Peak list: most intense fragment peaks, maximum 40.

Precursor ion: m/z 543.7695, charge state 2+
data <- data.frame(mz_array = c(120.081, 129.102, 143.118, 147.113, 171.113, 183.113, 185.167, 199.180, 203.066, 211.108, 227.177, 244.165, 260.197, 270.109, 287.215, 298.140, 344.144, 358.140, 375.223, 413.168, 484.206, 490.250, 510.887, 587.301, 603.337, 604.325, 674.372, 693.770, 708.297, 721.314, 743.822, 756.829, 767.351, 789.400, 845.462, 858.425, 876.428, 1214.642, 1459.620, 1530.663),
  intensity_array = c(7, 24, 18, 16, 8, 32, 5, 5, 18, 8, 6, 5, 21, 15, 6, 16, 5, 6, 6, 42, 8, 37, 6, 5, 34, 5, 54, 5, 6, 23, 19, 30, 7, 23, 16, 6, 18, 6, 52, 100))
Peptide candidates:
1) (pyro)-QVSDALDDIK (99%)
Chemical formula: C46H75N11O19 | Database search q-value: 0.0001 | Source protein: Lambda-crystallin homolog (LOC113502390, A0A7E5WGB0) | Residues: 41-50 | Order taken from the database: Q1-V2
What each peak is: y6 (674.372), b4 (413.168), y4 (490.250), y5 (603.337), a2 (183.113), y1-H2O (129.102), y7 (789.400), y2 (260.197), y8 (876.428), SD internal (203.066), b3 (298.140), y1 (147.113), b5 (484.206), b2 (211.108), y8-H2O (858.425), y3 (375.223), LDD internal (344.144)

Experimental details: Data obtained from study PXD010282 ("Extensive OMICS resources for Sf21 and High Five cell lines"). Species in the dataset: Spodoptera frugiperda and Trichoplusia ni. Sample details: strain: High Five; material: cells; extract: tryptic peptides, high pH reversed-phase prefractionated; method: MaxQuant Andromeda peak list, HCD FTMS. Protease: trypsin. Fragments with a clear isotope pattern were recalculated as singly charged ions.